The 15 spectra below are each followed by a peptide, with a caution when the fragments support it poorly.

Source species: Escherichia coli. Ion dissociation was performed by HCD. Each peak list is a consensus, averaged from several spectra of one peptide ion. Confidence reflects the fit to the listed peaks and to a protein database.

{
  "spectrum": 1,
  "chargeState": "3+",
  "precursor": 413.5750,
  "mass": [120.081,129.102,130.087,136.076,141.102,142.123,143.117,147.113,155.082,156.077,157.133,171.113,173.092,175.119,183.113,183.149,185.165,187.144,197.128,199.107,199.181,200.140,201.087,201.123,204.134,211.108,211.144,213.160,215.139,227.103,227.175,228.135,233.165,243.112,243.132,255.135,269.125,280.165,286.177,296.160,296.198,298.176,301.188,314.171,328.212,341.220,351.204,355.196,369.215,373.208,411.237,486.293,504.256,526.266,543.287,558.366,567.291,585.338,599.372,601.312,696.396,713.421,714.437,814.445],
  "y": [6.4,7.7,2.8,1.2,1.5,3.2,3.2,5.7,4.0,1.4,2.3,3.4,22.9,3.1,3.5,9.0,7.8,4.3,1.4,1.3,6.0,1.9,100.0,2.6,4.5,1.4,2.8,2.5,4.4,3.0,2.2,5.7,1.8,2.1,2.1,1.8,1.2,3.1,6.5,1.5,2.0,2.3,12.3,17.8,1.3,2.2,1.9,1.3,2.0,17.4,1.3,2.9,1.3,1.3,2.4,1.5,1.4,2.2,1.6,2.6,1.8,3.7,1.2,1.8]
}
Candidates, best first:
* ITPISALNQPGK (90%)
Modified residues: none | Calculated monoisotopic mass: 1237.7030 Da | Intensity explained: 15% | Bonds covered: 6 of 11 | Order taken from the database: I1-T2, P3-I4, S5-L7, N8-Q9
Peaks accounted for:
y1-H2O+	129.10
y1-NH3+	130.09
y1+	147.11
a2+	187.14
b2-H2O+	197.13
y2+	204.13
b2+	215.14
y3+	301.19
y4-H2O+	411.24
y5-NH3+	526.27
y5+	543.29
y8+	814.45

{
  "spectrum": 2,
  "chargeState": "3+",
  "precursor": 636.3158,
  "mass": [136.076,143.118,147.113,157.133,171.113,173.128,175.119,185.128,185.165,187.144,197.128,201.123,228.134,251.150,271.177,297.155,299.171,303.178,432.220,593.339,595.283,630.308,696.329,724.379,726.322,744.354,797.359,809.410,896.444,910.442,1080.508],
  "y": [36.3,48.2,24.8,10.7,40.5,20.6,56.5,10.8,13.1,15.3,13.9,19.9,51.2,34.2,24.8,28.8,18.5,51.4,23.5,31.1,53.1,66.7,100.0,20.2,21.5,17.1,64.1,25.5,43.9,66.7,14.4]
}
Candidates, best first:
* IHQTLMESASLTYEQR (99%)
Modified residues: none | Calculated monoisotopic mass: 1905.9255 Da | Intensity explained: 56% | Bonds covered: 10 of 15 | Order taken from the database: I1-H2, Q3-L5, E7-A9
Peaks accounted for:
immonium Y	136.08
int(SL-CO)	173.13
y1+	175.12
int(SL)	201.12
b2+	251.15
y2+	303.18
y3+	432.22
b5+	593.34
y4+	595.28
precursor-H2O+++	630.31
y5+	696.33
b6+	724.38
y6+	809.41
y7+	896.44
b10-H2O+	1080.51

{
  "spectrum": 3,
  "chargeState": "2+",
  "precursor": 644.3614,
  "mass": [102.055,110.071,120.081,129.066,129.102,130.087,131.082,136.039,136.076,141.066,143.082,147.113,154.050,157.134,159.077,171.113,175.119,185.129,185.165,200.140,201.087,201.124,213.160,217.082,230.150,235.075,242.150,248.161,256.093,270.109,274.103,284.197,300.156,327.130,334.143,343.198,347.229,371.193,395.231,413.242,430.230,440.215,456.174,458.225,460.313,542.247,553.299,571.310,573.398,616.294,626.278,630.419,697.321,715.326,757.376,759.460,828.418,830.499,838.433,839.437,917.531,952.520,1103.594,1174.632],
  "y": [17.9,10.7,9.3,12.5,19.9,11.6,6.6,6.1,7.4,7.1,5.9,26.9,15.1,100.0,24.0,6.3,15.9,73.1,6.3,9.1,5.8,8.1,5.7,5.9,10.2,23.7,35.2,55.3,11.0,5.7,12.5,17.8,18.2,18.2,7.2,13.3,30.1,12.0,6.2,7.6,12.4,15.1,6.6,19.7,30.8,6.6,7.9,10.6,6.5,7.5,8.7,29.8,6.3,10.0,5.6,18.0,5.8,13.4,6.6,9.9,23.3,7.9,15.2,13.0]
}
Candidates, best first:
* IAGESAEGLLVTK (99%)
Modified residues: none | Calculated monoisotopic mass: 1286.7082 Da | Intensity explained: 78% | Bonds covered: 12 of 12 | Order taken from the database: none
Peaks accounted for:
immonium E	102.06
int(AG)	129.07
y1-H2O+	129.10
y1-NH3+	130.09
int(SA-CO)	131.08
int(SA-H2O)	141.07
y1+	147.11
a2+	157.13
int(SA)	159.08
int(GL)	171.11
b2+	185.13
int(LV-CO)	185.17
int(AE)	201.09
int(VT)	201.12
int(LV)	213.16
int(ES)	217.08
y2-H2O+	230.15
b3+	242.15
y2+	248.16
int(GES-H2O)	256.09
int(GES)	274.10
int(GLL)	284.20
int(EGL)	300.16
a4+	343.20
y3+	347.23
b4+	371.19
int(EGLL)	413.24
a5+	430.23
b5-H2O+	440.22
b5+	458.23
y4+	460.31
y5+	573.40
y6+	630.42
b8-H2O+	697.32
b8+	715.33
y7+	759.46
b9+	828.42
y8+	830.50
y9+	917.53
y11+	1103.59
y12+	1174.63

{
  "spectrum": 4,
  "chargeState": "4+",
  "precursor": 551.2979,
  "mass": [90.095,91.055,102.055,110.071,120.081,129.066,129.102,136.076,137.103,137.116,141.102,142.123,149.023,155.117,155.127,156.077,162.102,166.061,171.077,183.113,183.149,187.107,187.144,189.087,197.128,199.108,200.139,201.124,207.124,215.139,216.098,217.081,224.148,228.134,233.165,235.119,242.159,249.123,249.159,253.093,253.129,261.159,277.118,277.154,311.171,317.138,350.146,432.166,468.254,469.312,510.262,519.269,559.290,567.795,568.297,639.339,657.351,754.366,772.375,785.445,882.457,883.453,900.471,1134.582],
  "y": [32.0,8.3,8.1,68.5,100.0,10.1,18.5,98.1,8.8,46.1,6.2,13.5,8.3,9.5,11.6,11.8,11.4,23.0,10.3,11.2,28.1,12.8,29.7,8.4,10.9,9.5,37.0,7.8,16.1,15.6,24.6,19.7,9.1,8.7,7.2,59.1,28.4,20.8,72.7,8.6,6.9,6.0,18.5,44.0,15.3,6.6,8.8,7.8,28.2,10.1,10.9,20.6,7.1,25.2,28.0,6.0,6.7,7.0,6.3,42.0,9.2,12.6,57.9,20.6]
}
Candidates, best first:
* ITNITDVTPIPHN(+0.98)GCRPPKK (90%)
Modified residues: deamidation on N13 | Calculated monoisotopic mass: 2201.1627 Da | Intensity explained: 29% | Bonds covered: 6 of 19 | Order taken from the database: I1-T2, N3-I10, G14-R16, P17-K20
Peaks accounted for:
immonium H	110.07
y1-H2O+	129.10
a2+	187.14
b2-H2O+	197.13
b2+	215.14
b3-H2O+	311.17
int(GCR)	317.14
int(PHN(+0.98))	350.15
int(N(+0.98)GCR)	432.17
y4+	469.31
y9++	519.27
y10++	567.80
y10++ 13C	568.30
y7+	785.45
y8-NH3+	883.45
y8+	900.47
y10+	1134.58

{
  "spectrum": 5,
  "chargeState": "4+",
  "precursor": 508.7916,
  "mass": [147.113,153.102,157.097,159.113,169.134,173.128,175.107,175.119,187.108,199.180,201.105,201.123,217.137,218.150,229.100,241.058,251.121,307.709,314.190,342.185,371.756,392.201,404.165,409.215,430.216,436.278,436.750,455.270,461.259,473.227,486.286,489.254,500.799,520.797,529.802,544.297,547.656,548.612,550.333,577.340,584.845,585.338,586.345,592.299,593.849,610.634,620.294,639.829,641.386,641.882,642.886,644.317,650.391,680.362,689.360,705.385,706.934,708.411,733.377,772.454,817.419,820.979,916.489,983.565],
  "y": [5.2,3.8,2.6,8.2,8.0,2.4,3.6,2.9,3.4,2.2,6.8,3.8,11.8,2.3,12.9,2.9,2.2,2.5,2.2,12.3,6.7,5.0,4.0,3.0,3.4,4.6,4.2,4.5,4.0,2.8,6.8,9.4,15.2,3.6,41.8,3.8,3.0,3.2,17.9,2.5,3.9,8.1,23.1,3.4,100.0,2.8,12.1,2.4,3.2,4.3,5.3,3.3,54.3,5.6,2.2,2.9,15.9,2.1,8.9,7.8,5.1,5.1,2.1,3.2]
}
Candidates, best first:
* IMFPMIISVEEVRALRK (99%)
Modified residues: none | Calculated monoisotopic mass: 2031.1373 Da | Intensity explained: 69% | Bonds covered: 10 of 16 | Order taken from the database: I1-F3, V12-R16
Peaks accounted for:
y1+	147.11
int(SV-CO)	159.11
int(IS-CO)	173.13
int(SV)	187.11
int(PM-CO)	201.11
int(IS)	201.12
a2+	217.14
int(PM)	229.10
int(PMI)	342.19
y6++	371.76
b3+	392.20
y7++	436.28
int(PMII)	455.27
a4+	461.26
b4+	489.25
y8++	500.80
y14+++	547.66
y9++	550.33
y10-H2O++	584.85
y10-NH3++	585.34
a5+	592.30
y10++	593.85
b5+	620.29
y11-H2O++	641.39
y11-NH3++	641.88
y11++	650.39
a6+	705.39
y12++	706.93
b6+	733.38
y13++	772.45
y14++	820.98
y8-NH3+	983.57

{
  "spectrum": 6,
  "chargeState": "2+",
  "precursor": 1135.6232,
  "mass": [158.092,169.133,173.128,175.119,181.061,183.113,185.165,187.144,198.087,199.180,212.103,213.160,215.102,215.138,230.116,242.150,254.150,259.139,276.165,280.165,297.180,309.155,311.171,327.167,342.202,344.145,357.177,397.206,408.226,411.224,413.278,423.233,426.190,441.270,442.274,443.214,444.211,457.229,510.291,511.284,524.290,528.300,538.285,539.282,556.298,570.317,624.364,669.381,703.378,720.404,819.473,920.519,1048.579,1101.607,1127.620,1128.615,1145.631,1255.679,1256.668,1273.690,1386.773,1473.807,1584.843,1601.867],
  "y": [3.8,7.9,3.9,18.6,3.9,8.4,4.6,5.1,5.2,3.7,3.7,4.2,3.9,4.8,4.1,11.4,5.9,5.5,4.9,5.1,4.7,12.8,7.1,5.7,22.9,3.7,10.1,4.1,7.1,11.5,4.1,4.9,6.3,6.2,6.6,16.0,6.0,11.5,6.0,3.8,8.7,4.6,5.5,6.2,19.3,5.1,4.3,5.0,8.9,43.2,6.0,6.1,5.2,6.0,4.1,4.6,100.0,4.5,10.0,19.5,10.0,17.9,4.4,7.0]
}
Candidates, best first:
* IDIVDLQSLQPGATVPVTFTR (99%)
Modified residues: none | Calculated monoisotopic mass: 2269.2318 Da | Intensity explained: 72% | Bonds covered: 15 of 20 | Order taken from the database: I1-I3, G12-A13, P16-T18
Peaks accounted for:
y1-NH3+	158.09
y1+	175.12
int(IV-CO)	185.17
int(GAT-H2O)	212.10
int(IV)	213.16
int(VD)	215.10
int(GAT)	230.12
int(LQ)	242.15
y2-NH3+	259.14
y2+	276.17
int(PGAT)	327.17
b3+	342.20
int(DLQ)	357.18
a4+	413.28
y3+	423.23
b4+	441.27
int(DIVD)	443.21
int(DLQS)	444.21
a5+	528.30
b5-H2O+	538.29
b5+	556.30
b6+	669.38
y6-NH3+	703.38
y6+	720.40
y7+	819.47
y8+	920.52
y10+	1048.58
y11-H2O+	1127.62
y11-NH3+	1128.62
y11+	1145.63
y12-H2O+	1255.68
y12-NH3+	1256.67
y12+	1273.69
y13+	1386.77
y14+	1473.81
y15-NH3+	1584.84
y15+	1601.87

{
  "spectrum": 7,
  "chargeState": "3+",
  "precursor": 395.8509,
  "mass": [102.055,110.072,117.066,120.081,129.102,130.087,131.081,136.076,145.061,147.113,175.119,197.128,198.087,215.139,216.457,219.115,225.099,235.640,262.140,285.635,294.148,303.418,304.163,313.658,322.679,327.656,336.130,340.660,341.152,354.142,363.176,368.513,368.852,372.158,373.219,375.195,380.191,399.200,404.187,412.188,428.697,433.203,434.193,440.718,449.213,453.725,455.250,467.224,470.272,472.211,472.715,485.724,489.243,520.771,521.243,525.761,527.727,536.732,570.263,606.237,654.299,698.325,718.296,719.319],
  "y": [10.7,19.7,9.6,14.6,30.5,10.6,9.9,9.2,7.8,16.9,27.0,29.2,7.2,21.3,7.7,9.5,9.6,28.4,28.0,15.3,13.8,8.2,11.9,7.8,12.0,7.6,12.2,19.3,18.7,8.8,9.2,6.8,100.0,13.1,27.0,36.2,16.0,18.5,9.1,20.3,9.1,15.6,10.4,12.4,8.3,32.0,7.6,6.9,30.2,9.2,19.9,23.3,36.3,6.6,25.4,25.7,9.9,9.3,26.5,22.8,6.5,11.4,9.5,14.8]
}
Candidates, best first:
* IESHLGDGDDK (99%)
Modified residues: none | Calculated monoisotopic mass: 1184.5309 Da | Intensity explained: 22% | Bonds covered: 8 of 10 | Order taken from the database: G6-D7, G8-D9
Peaks accounted for:
immonium E	102.06
immonium H	110.07
y1-H2O+	129.10
y1-NH3+	130.09
y1+	147.11
a2+	215.14
y2+	262.14
y8++	428.70
y4+	434.19
b4-H2O+	449.21
b4+	467.22
y9++	472.21
y10-H2O++	527.73
y10++	536.73
y6+	606.24
y7+	719.32

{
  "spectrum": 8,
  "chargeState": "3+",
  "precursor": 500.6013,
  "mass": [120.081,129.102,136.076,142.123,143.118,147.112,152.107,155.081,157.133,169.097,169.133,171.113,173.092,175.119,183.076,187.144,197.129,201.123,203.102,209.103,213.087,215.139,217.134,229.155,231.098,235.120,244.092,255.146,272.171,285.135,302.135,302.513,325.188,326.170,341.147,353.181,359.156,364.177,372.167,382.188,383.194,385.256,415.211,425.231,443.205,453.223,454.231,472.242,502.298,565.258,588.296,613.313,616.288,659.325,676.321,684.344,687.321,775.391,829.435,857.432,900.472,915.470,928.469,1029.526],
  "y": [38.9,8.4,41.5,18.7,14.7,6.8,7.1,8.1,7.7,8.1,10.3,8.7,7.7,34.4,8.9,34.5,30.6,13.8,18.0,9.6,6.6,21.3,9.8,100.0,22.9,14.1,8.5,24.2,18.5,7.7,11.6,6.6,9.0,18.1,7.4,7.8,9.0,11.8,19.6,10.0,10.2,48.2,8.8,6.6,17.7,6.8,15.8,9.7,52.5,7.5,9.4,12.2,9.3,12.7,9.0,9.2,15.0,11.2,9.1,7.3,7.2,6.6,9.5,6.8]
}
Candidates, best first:
* ITEAGLAYAHPFPL (90%)
Modified residues: none | Calculated monoisotopic mass: 1498.7820 Da | Intensity explained: 40% | Bonds covered: 5 of 13 | Order taken from the database: I1-T2, E3-A4, A7-F12, P13-L14
Peaks accounted for:
immonium F	120.08
immonium Y	136.08
a2+	187.14
b2-H2O+	197.13
b2+	215.14
y2+	229.16
int(TEA)	302.14
b3-H2O+	326.17
int(TEAG)	359.16
int(YAH)	372.17
int(HPF)	382.19
b4+	415.21
int(AYAH)	443.21
int(AHPF)	453.22
b5-H2O+	454.23
b5+	472.24
y8+	915.47

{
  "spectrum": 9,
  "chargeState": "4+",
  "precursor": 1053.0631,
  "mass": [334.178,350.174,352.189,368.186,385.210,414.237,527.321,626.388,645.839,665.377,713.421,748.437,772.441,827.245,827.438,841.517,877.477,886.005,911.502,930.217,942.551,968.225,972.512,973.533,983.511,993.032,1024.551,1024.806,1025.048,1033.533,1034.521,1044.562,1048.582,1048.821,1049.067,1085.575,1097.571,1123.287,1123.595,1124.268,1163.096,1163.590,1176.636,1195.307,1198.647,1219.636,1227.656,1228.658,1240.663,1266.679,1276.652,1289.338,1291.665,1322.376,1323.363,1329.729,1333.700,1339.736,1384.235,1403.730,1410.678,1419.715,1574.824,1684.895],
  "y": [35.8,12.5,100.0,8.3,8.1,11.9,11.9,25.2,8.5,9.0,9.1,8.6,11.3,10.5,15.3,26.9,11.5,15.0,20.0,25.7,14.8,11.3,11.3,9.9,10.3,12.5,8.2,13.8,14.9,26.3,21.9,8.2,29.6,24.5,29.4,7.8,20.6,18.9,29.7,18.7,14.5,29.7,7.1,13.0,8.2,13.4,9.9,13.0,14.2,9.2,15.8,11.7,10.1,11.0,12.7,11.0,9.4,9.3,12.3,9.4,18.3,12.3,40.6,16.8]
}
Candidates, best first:
* IKGDLVSKPYIDITLN(+0.98)LMKTFGVEIENQHYQQFVVK (60%)
* IKGDLVSKPYIDITLNLMKTFGVEIEN(+0.98)QHYQQFVVK (35%)
Peaks accounted for, assuming the first:
int(GDLV)	385.21
b4+	414.24
b5+	527.32
b6+	626.39
y10++	645.84
b12++	665.38
b7+	713.42
y6+	748.44
b14++	772.44
b8+	841.52
b16-H2O++	877.48
y7+	911.50
y35++++	1024.81
y35++++ 13C	1025.05
y17++	1033.53
y8+	1048.58
precursor-NH3++++	1048.82
precursor-NH3++++ 13C	1049.07
y18++	1097.57
y28+++	1123.60
y19++	1163.10
y19++ 13C	1163.59
y9+	1176.64
y30+++	1195.31
y20++	1219.64
y34+++	1323.36
b12+	1329.73
y22++	1333.70
y23++	1384.24
y11+	1419.72
y28++	1684.90

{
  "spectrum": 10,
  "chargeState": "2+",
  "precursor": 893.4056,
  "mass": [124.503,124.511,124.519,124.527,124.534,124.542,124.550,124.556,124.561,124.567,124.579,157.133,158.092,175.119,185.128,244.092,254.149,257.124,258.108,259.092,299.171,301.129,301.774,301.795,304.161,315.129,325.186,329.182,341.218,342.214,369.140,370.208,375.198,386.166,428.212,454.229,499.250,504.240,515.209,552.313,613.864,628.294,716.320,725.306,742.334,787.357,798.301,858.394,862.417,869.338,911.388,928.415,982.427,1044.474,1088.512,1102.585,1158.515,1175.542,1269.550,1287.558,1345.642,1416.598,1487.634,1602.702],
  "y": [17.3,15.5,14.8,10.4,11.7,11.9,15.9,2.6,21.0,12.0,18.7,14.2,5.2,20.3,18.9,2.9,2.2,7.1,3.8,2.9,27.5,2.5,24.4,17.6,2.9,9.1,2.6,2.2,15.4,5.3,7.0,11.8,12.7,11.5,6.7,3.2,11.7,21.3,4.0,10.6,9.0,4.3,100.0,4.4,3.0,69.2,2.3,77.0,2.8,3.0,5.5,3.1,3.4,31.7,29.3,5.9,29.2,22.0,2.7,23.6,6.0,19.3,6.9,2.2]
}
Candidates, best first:
* IANAEENWAAPDEAER (99%)
Modified residues: none | Calculated monoisotopic mass: 1784.7966 Da | Intensity explained: 63% | Bonds covered: 13 of 15 | Order taken from the database: I1-A2, P11-D12
Peaks accounted for:
a2+	157.13
y1-NH3+	158.09
y1+	175.12
b2+	185.13
int(EN)	244.09
int(ANA)	257.12
int(EE)	259.09
b3+	299.17
int(NW)	301.13
y2+	304.16
int(NAE)	315.13
a4+	342.21
b4+	370.21
y3+	375.20
int(ANAE)	386.17
b5+	499.25
y4+	504.24
b6+	628.29
y6+	716.32
b7-NH3+	725.31
b7+	742.33
y7+	787.36
y8+	858.39
b8-NH3+	911.39
b8+	928.42
b9-NH3+	982.43
y9+	1044.47
y10+	1158.52
y11-H2O+	1269.55
y11+	1287.56
y12+	1416.60
y13+	1487.63

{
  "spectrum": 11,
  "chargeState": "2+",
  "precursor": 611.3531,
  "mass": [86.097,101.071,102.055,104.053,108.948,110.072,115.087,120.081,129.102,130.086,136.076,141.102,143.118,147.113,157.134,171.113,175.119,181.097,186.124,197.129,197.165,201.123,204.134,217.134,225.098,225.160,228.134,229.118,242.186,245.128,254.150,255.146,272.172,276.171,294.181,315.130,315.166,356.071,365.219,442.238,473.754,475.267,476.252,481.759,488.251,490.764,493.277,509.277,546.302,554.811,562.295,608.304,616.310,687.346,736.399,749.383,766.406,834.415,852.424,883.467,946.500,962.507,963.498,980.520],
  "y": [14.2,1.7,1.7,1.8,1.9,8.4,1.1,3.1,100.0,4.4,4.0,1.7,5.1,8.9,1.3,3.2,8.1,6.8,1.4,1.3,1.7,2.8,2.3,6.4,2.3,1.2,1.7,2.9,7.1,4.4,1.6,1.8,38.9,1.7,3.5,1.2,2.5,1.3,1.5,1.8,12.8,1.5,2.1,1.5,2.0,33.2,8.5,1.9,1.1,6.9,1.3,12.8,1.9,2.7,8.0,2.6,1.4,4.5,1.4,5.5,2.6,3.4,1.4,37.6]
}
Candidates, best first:
* IKPFKN(+0.98)QAFK (99%)
Modified residues: deamidation on N6 | Calculated monoisotopic mass: 1220.6917 Da | Intensity explained: 65% | Bonds covered: 9 of 9 | Order taken from the database: none
Peaks accounted for:
immonium L/I	86.10
immonium Q	101.07
immonium F	120.08
y1-H2O+	129.10
y1-NH3+	130.09
y1+	147.11
b2-NH3+	225.16
b2+	242.19
y2-H2O+	276.17
y2+	294.18
int(N(+0.98)QA)	315.13
y3+	365.22
y7++	442.24
y4-H2O+	475.27
y4-NH3+	476.25
int(PFKN(+0.98))	488.25
y8++	490.76
y4+	493.28
y9-NH3++	546.30
y9++	554.81
y5+	608.30
int(PFKN(+0.98)Q)	616.31
int(PFKN(+0.98)QA)	687.35
y6+	736.40
y7+	883.47
y8-NH3+	963.50
y8+	980.52

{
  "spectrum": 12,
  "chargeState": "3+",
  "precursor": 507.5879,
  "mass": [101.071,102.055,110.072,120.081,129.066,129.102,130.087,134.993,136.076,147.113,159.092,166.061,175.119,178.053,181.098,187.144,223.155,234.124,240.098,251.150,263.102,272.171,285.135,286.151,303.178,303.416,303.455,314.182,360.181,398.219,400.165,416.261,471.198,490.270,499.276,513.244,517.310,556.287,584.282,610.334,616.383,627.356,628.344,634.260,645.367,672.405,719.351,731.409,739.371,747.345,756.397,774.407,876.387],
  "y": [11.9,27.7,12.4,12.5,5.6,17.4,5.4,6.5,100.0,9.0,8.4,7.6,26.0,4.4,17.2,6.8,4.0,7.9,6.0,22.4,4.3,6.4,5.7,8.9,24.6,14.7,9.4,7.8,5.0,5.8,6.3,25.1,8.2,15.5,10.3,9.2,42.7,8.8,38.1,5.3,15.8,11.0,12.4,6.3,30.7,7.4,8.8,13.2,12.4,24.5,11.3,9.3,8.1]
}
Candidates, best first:
* IHFDAYEQTIQR (99%)
Modified residues: none | Calculated monoisotopic mass: 1519.7419 Da | Intensity explained: 70% | Bonds covered: 10 of 11 | Order taken from the database: I1-H2
Peaks accounted for:
immonium Q	101.07
immonium E	102.06
immonium H	110.07
immonium F	120.08
immonium Y	136.08
y1+	175.12
a2+	223.16
b2+	251.15
int(FD)	263.10
int(HF)	285.14
y2-NH3+	286.15
y2+	303.18
y5-H2O++	314.18
b3+	398.22
int(HFD)	400.17
y3+	416.26
int(HFDA)	471.20
b4+	513.24
y4+	517.31
a5+	556.29
b5+	584.28
y5-H2O+	627.36
y5-NH3+	628.34
y5+	645.37
a6+	719.35
b6+	747.35
y6-H2O+	756.40
y6+	774.41
b7+	876.39

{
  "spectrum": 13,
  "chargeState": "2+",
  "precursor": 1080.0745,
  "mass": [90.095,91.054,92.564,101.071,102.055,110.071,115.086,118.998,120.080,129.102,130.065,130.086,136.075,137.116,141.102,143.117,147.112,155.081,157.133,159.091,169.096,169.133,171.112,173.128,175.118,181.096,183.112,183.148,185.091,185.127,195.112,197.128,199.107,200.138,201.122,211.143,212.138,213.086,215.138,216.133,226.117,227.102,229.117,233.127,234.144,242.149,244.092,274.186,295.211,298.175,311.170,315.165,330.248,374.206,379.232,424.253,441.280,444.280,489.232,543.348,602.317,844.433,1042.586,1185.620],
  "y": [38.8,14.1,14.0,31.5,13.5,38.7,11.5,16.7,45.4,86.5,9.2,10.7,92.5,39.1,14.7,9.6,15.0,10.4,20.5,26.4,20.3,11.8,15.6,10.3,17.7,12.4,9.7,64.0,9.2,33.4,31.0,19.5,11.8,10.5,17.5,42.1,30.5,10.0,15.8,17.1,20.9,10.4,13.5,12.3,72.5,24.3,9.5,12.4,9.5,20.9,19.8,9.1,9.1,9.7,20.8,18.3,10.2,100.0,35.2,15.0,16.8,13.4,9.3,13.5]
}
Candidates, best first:
* KALQPIYDLLENCDVPISK (90%)
Modified residues: none | Calculated monoisotopic mass: 2158.1344 Da | Intensity explained: 41% | Bonds covered: 7 of 18 | Order taken from the database: K1-A2, L3-Q4, P5-L9, L10-D14, P16-I17
Peaks accounted for:
immonium Q	101.07
immonium E	102.06
y1-H2O+	129.10
y1-NH3+	130.09
immonium Y	136.08
y1+	147.11
b2-NH3+	183.11
b2+	200.14
y2-H2O+	216.13
y2+	234.14
b3-H2O+	295.21
int(PIS)	298.18
int(PIY)	374.21
b4-NH3+	424.25
b4+	441.28
y4+	444.28
int(PIYD)	489.23
y5+	543.35
int(PIYDL)	602.32
b9+	1042.59

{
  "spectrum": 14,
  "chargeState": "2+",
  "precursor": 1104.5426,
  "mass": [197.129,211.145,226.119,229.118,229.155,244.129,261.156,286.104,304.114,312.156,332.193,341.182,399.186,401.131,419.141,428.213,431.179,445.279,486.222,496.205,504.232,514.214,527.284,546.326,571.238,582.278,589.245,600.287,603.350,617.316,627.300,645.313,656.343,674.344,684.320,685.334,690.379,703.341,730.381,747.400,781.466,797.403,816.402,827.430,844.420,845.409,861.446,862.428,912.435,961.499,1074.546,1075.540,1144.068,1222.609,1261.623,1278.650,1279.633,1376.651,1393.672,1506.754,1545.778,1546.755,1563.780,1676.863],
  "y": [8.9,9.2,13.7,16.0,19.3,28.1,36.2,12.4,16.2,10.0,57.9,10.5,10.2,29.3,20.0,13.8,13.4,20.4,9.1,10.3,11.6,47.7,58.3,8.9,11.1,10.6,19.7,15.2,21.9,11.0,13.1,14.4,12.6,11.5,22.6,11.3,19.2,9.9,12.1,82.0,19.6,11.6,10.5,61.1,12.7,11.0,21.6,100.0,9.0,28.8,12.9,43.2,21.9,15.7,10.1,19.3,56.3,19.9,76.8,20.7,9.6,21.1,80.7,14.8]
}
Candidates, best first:
* IDSDTLGLNGFNVN(+0.98)GSGTIANK (99%)
Modified residues: deamidation on N14 | Calculated monoisotopic mass: 2207.0706 Da | Intensity explained: 69% | Bonds covered: 18 of 21 | Order taken from the database: I1-D2, S3-D4, N21-K22
Peaks accounted for:
b2+	229.12
y2-NH3+	244.13
y2+	261.16
int(SDT-H2O)	286.10
int(SDT)	304.11
y3+	332.19
int(DSDT)	419.14
b4+	431.18
y4+	445.28
b5-H2O+	514.21
y5+	546.33
y6+	603.35
a6+	617.32
b6-H2O+	627.30
b6+	645.31
b7-H2O+	684.32
b7-H2O+ 13C	685.33
y7+	690.38
y8-NH3+	730.38
y8+	747.40
b8-H2O+	797.40
y9-H2O+	844.42
y9-NH3+	845.41
y9+	862.43
b9-NH3+	912.44
y10+	961.50
y11+	1075.54
y12+	1222.61
y13-H2O+	1261.62
y13+	1279.63
y14-NH3+	1376.65
y14+	1393.67
y15+	1506.75
y16-H2O+	1545.78
y16-NH3+	1546.76
y16+	1563.78
y17+	1676.86

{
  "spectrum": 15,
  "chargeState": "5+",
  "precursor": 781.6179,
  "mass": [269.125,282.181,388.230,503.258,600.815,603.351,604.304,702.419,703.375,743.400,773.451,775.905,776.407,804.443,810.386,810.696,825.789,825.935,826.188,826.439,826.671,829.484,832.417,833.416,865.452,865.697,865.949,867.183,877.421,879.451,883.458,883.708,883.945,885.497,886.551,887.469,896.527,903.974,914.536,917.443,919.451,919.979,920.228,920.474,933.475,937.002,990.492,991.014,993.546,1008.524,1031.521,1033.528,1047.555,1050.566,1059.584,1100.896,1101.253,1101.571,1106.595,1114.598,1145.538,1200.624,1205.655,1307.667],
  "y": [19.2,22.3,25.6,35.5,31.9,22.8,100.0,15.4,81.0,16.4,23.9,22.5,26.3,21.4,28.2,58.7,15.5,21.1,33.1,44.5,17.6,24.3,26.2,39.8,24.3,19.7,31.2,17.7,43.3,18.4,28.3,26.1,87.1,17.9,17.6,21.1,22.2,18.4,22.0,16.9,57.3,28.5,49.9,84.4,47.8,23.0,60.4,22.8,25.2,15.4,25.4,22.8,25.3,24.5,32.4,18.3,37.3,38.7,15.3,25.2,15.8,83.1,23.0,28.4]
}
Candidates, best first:
* IVLERSPTYWNNAKTVINQVTYLPIASEVTDVNR (90%)
Modified residues: none | Calculated monoisotopic mass: 3903.0531 Da | Intensity explained: 36% | Bonds covered: 15 of 33 | Order taken from the database: I1-T8, W10-T15, V20-L23, P24-I25, V32-R34
Peaks accounted for:
int(PIA)	282.18
y3+	388.23
y4+	503.26
y11++	600.82
y5+	604.30
y6+	703.38
b19+++	743.40
y7+	832.42
b15++	887.47
b8+	896.53
y8+	919.45
b16++	937.00
y9+	990.49
b17++	993.55
b18++	1050.57
b9+	1059.58
b19++	1114.60
y11+	1200.62
b21-H2O++	1205.66